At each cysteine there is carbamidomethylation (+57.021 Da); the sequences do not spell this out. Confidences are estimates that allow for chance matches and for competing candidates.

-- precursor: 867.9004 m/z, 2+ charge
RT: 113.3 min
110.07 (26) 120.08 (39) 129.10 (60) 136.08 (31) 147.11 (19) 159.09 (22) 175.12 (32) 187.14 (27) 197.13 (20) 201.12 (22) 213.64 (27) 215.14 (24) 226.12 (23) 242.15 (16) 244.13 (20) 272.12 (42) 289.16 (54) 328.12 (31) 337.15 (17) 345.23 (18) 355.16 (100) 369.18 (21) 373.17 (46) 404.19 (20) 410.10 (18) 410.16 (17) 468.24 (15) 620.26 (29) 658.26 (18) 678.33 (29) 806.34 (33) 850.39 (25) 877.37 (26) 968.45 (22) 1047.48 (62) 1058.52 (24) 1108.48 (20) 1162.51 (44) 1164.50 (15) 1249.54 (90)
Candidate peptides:
1. DGVTISN(+0.98)GLAWTDDNR (prob. 99%)
Theoretical neutral mass: 1733.7857 Da
Mass error: +0.3 ppm
Matched intensity: 60%
Bond coverage: 11 of 15
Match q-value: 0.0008
Order taken from the database: D1-V3, G8-L9, T12-D13
Assignments: b4-18 (355.16) | y11 (1249.54) | y9 (1047.48) | y2 (289.16) | b4 (373.17) | y10 (1162.51) | b3 (272.12) | y6 (806.34) | y1 (175.12) | y5 (620.26) | TI-28 internal (187.14) | y7 (877.37) | TI internal (215.14) | imm W (159.09) | VT internal (201.12) | y3 (404.19) | a3 (244.13) | TI-18 internal (197.13) | GLA internal (242.15) | b5-18 (468.24)

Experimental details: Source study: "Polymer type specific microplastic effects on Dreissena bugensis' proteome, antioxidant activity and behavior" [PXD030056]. Organism of origin: Dreissena rostriformis bugensis. The digesting enzyme was trypsin. The experiment used Q Exactive HF-X as its mass spectrometer.